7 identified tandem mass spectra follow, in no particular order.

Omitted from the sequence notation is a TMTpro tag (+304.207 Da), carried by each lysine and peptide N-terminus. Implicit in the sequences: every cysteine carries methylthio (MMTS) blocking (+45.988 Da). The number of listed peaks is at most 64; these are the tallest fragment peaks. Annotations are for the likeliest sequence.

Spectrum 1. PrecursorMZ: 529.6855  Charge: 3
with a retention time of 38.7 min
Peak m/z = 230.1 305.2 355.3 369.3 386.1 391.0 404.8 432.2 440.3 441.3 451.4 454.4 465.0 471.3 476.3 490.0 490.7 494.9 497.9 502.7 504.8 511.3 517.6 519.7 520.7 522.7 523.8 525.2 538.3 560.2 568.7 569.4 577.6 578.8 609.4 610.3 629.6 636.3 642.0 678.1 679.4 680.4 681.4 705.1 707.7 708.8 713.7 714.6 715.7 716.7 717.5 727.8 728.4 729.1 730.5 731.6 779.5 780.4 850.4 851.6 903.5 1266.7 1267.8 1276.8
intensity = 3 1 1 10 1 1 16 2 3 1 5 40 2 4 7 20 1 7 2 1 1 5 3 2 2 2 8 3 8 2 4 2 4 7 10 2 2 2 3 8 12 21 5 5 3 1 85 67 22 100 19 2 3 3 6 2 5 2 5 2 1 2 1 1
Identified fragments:
  451.4 y1
  538.3 y2
  609.4 y3
  779.5 y5
  440.3 b3^2
  490.0 b4^2
  404.8 b2^2 or y6^3
  523.8 parent-H2O^3
  610.3 y3 isotope
  780.4 y5 isotope
Top candidate: AKAVASK
Match probability: 90%
Monoisotopic mass: 1586.0337 Da | Mass error: +0.6 ppm | Intensity explained: 13% | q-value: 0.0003 | Source protein: Zinc finger C3H1 domain-containing protein (ZFC3H1, O60293) | Organism: Homo sapiens

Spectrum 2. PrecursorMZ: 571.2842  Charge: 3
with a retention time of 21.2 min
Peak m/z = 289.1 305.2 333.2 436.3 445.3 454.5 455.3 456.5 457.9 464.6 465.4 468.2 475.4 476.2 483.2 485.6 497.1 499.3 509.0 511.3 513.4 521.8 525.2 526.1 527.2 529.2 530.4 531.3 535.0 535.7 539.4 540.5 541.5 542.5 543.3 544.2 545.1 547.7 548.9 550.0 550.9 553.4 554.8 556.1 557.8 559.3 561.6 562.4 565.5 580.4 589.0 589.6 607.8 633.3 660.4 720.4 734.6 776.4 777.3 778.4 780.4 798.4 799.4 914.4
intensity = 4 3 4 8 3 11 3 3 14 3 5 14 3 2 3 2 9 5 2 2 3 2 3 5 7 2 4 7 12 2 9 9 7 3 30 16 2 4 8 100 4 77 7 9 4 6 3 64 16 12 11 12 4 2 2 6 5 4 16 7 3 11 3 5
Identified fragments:
  475.4 y4
  562.4 y5
  633.3 y6
  720.4 y7
  777.3 y8
  914.4 y9
  457.9 y9^2
  539.4 b2
  798.4 b5
  468.2 b6^2
  497.1 b7^2
  540.5 b8^2
  780.4 b5-H2O
  511.3 a2
  565.5 parent-H2O^3
  778.4 y8 isotope
  799.4 b5 isotope
Top candidate: SM[+15.9949]TSAHGSASVNSR
Match probability: 99%
Monoisotopic mass: 1710.8280 Da | Mass error: +1.6 ppm | Intensity explained: 31% | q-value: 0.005 | Source protein: Centrosomal protein of 170 kDa (CEP170, Q5SW79) | Organism: Homo sapiens

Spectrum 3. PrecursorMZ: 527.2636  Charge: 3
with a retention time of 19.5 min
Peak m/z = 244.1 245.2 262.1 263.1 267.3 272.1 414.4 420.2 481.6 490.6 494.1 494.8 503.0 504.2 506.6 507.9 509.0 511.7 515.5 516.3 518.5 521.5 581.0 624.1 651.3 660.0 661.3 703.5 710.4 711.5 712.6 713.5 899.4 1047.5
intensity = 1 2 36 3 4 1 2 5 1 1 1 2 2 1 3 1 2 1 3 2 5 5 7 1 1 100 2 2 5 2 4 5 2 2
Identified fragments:
  262.1 y2
  267.3 y4^2
  581.0 y10^2
  420.2 b1
  660.0 b9^2
  521.5 parent-H2O^3
Top candidate: DNQGNVDRDSR
Match probability: 90%
Monoisotopic mass: 1578.7671 Da | Mass error: +1.2 ppm | Intensity explained: 72% | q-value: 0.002 | Source protein: Dedicator of cytokinesis protein 10 (DOCK10, Q96BY6) | Organism: Homo sapiens

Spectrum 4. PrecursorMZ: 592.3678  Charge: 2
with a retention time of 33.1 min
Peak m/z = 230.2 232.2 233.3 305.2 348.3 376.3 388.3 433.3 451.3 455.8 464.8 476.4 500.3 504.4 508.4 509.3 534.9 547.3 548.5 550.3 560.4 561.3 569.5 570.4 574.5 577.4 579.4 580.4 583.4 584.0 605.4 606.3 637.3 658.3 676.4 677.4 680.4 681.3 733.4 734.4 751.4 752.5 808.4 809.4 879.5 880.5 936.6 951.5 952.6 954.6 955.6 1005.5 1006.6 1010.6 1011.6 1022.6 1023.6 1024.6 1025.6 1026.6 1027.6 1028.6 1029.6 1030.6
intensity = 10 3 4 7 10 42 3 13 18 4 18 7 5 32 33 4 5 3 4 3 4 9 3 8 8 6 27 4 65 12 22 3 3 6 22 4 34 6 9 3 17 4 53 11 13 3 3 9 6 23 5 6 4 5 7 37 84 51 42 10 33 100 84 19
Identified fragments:
  451.3 y1
  508.4 y2
  579.4 y3
  680.4 y4
  751.4 y5
  808.4 y6
  376.3 b1
  433.3 b2
  504.4 b3
  605.4 b4
  676.4 b5
  733.4 b6
  561.3 y3-H2O
  658.3 b5-H2O
  348.3 a1
  476.4 a3
  577.4 a4
  583.4 parent-H2O^2
  509.3 y2 isotope
  580.4 y3 isotope
  606.3 b4 isotope
  677.4 b5 isotope
  681.3 y4 isotope
  752.5 y5 isotope
  809.4 y6 isotope
Top candidate: AGATAGK
Match probability: 99%
Monoisotopic mass: 1182.7218 Da | Mass error: -0.6 ppm | Intensity explained: 41% | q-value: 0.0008 | Source protein: Histone H1.3 (H1-3, P16402) | Organism: Homo sapiens

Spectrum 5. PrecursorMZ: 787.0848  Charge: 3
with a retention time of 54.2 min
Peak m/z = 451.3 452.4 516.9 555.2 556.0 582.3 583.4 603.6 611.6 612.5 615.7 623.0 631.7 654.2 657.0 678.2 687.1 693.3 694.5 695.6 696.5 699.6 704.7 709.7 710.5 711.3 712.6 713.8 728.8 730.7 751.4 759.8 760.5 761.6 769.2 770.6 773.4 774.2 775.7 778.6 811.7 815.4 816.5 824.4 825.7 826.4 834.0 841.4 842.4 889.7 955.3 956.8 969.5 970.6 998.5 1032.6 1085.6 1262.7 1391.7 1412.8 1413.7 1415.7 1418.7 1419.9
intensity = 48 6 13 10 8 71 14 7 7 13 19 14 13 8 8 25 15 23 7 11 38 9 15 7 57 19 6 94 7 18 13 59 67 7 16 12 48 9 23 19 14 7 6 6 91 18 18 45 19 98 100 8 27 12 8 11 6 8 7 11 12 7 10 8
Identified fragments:
  451.3 y1
  582.3 y2
  710.5 y3
  841.4 y4
  969.5 y5
  728.8 y9^2
  1032.6 b6
  516.9 b6^2
  1262.7 b8
  631.7 b8^2
  759.8 b10^2
  825.7 b11^2
  889.7 b12^2
  955.3 b13^2
  693.3 y3-NH3
  824.4 y4-NH3
  623.0 b8-H2O^2
  452.4 y1 isotope
  583.4 y2 isotope
  694.5 y3-NH3 isotope
  711.3 y3 isotope
  842.4 y4 isotope
  970.6 y5 isotope
Top candidate: IHVSYQETQQMQMK
Match probability: 99%
Monoisotopic mass: 2358.2321 Da | Mass error: +0.2 ppm | Intensity explained: 53% | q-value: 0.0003 | Source protein: Kinectin (KTN1, Q86UP2) | Organism: Homo sapiens

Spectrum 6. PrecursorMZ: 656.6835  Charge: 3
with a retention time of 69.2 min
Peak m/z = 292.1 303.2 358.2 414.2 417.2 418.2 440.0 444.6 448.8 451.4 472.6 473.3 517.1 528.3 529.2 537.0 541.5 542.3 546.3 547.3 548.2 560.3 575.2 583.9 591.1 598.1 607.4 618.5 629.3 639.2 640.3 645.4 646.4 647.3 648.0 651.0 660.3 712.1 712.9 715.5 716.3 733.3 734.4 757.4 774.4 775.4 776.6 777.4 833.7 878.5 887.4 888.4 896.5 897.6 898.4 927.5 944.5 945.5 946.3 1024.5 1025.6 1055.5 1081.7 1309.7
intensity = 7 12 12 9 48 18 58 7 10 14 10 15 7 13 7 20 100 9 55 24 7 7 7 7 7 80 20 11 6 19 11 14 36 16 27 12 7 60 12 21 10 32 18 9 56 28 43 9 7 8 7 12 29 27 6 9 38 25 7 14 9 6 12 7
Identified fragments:
  303.2 y2
  417.2 y3
  546.3 y4
  774.4 y6
  887.4 y7
  944.5 y8
  472.6 y8^2
  537.0 y9^2
  646.4 b3
  733.3 b4
  896.5 b5
  448.8 b5^2
  1024.5 b6
  1081.7 b7
  541.5 b7^2
  598.1 b8^2
  1309.7 b9
  712.1 b10^2
  776.6 b11^2
  833.7 b12^2
  757.4 y6-NH3
  927.5 y8-NH3
  1055.5 y9-NH3
  715.5 b4-H2O
  878.5 b5-H2O
  888.4 b13-H2O^2
  618.5 y10^2 or a3
  651.0 parent-H2O^3
  647.3 b3 isotope
  716.3 b4-H2O isotope
  734.4 b4 isotope
  775.4 y6 isotope
  945.5 y8 isotope
  1025.6 b6 isotope
Top candidate: LEVSYQGLDIENQR
Match probability: 99%
Monoisotopic mass: 1967.0285 Da | Mass error: +0.1 ppm | Intensity explained: 69% | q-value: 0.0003 | Source protein: Girdin (CCDC88A, Q3V6T2) | Organism: Homo sapiens

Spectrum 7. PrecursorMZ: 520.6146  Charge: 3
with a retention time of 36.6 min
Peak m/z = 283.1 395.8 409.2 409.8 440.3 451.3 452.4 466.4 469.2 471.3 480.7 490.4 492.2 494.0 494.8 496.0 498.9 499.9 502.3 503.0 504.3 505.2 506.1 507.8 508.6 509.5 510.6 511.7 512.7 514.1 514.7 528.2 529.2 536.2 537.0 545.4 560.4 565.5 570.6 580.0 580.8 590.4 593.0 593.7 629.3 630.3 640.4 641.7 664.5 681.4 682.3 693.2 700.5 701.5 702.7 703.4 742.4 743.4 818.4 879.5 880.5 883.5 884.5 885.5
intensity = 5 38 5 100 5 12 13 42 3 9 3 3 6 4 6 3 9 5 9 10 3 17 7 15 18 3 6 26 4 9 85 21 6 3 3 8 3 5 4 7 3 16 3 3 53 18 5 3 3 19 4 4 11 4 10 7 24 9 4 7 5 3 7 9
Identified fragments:
  471.3 y4
  528.2 y5
  629.3 y6
  742.4 y7
  879.5 y8
  440.3 y8^2
  681.4 b4
  818.4 b5
  409.8 b5^2
  466.4 b6^2
  545.4 b8^2
  507.8 b7-H2O^2
  514.7 parent-H2O^3
  529.2 y5 isotope
  630.3 y6 isotope
  682.3 b4 isotope
  743.4 y7 isotope
  880.5 y8 isotope
Top candidate: TMSGHLTGPQAR
Match probability: 99%
Monoisotopic mass: 1558.8211 Da | Mass error: +0.6 ppm | Intensity explained: 56% | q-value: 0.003 | Source protein: Intersectin-1 (ITSN1, Q15811) | Organism: Homo sapiens

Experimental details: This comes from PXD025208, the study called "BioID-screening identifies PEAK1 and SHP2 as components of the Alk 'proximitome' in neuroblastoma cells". Sample: Homo sapiens. Conditions of this sample: strain: neuroblastoma cell line expressing inducible ALK-BirA*; material: cells; extract: streptavidin pull-down of biotinylated proteins. The sample was digested using trypsin. Spectra from Orbitrap Fusion Lumos, fragmentation method CID. Fragment m/z values are accurate only to about 0.5.